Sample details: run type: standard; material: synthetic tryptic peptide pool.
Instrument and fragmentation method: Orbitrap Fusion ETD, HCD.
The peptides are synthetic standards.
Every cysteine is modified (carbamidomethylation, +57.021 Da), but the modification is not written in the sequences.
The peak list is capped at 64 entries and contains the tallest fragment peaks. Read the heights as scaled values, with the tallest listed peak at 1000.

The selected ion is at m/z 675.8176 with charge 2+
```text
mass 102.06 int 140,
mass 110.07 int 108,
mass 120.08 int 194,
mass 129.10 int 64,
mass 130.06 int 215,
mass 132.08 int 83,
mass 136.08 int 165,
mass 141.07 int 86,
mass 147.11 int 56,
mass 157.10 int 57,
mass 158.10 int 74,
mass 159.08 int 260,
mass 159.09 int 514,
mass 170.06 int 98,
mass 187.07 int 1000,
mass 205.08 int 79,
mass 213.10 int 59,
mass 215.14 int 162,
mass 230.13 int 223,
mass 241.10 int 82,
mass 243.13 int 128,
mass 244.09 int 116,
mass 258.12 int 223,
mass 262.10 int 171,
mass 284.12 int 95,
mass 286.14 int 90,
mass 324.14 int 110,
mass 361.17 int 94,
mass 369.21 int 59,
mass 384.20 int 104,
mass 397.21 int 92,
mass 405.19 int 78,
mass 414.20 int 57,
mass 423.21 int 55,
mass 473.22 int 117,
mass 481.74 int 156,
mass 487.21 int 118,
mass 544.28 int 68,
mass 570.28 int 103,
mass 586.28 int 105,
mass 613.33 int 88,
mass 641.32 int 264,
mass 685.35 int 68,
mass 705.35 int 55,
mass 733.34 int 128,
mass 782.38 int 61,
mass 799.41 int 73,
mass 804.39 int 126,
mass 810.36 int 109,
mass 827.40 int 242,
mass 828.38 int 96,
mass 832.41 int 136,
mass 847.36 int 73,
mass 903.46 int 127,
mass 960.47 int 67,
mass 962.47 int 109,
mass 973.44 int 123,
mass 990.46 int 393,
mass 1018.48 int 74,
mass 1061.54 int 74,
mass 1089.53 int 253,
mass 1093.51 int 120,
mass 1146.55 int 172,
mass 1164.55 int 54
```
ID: WAFVHWYVGEG
Estimated confidence: high, 99%
Not ruled out: none in contention
Modifications: none | Theoretical neutral mass: 1349.6193 Da | Mass error: +1.0 ppm | Explained intensity: 65% | Bonds covered: 8 of 10 | Stretches of unproven order: V4-H5, E10-G11
Peak assignments: 102.06: Imm-E, 110.07: Imm-H, 120.08: Imm-F, 129.10: internal VG-CO, 136.08: Imm-Y, 157.10: internal VG, 159.09: Imm-W, 187.07: y2-H2O, 205.08: y2, 230.13: a2, 244.09: y3-H2O, 258.12: b2, 262.10: y3, 286.14: internal VGE, 324.14: internal HW, 361.17: y4, 384.20: internal FVH, 405.19: b3, 414.20: b6++, 423.21: internal VHW, 487.21: internal HWY, 570.28: internal FVHW, 586.28: internal VHWY, 613.33: a5, 641.32: b5, 799.41: a6, 827.40: b6, 962.47: a7, 990.46: b7, 1061.54: a8, 1089.53: b8, 1093.51: y9, 1146.55: b9, 1164.55: y10